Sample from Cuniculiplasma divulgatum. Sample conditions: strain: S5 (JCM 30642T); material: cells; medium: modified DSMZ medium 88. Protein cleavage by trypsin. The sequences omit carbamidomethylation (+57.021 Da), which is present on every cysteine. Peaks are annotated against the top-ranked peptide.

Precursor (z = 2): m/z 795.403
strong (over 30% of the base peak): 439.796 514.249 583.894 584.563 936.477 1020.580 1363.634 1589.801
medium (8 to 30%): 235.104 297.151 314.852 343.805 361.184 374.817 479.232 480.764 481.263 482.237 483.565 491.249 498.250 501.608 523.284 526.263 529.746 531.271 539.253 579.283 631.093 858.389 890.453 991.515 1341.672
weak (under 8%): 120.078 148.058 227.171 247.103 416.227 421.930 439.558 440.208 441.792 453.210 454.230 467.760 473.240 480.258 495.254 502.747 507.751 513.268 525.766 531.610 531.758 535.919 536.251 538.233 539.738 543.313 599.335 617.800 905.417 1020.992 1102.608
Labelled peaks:
mz,ion
890.45,y7+
617.80,y10++ +SEQ
1363.63,y11+ +E
227.17,b2+ +LL
1589.80,precursor+
ID: LLESEQSEIEKER
Certainty: highly likely, 90%
Also possible: none in contention
PTMs: none
Formula: C66H112N18O27
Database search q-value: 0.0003
From protein: Serine--tRNA ligase (serS, A0A1N5SXE7)
Precursor neutral mass: 1588.791 Da
Stretches of unproven order: S4-Q6, S7-R13